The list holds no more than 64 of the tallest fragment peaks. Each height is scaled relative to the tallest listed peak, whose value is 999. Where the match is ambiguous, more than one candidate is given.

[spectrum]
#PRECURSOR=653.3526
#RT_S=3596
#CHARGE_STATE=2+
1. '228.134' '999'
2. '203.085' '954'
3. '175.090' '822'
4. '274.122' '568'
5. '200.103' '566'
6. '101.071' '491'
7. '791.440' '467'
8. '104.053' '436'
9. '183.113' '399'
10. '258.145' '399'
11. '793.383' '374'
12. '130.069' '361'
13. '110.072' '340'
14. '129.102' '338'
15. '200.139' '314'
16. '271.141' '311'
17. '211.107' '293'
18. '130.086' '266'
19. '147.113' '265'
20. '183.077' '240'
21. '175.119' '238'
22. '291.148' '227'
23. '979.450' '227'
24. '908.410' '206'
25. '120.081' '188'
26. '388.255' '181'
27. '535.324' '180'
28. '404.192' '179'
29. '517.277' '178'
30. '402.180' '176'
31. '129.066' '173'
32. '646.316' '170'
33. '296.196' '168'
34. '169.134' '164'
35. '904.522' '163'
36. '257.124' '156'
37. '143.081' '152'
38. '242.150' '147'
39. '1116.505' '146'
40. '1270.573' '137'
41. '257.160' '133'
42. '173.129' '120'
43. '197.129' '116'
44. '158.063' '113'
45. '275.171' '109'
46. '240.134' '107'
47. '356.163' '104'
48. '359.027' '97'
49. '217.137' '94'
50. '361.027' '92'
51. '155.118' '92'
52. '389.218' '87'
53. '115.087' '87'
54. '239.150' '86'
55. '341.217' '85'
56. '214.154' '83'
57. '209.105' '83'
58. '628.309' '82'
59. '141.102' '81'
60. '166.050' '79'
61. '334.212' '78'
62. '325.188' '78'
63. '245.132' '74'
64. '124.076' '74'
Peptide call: MAAQIGAQFLQK, probability 99%
PTMs: none; Elemental formula: C58H96N16O16S; Mass error: -0.3 ppm; Backbone bonds with an ion: 8 of 11; Organism: Priestia megaterium
Fragment assignments: 101.071: immonium Q, 104.053: immonium M, 120.081: immonium F, 129.102: y(1)-H2O, 130.086: y(1)-NH3, 147.113: y(1), 175.090: a(2), 203.085: b(2), 242.150: IGA internal, 257.124: GAQ internal, 257.160: y(2)-H2O, 258.145: y(2)-NH3, 271.141: AAQ internal, 274.122: b(3), 275.171: y(2), 388.255: y(3), 389.218: QFL internal, 402.180: b(4), 404.192: GAQF internal, 517.277: QFLQ internal, 535.324: y(4), 791.440: y(7), 904.522: y(8)

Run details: The origin of the sample is Priestia megaterium NBRC 15308 = ATCC 14581. The sample: strain: NBRC 15308 (ATCC 14581). Digested with trypsin. These spectra were measured on Q Exactive.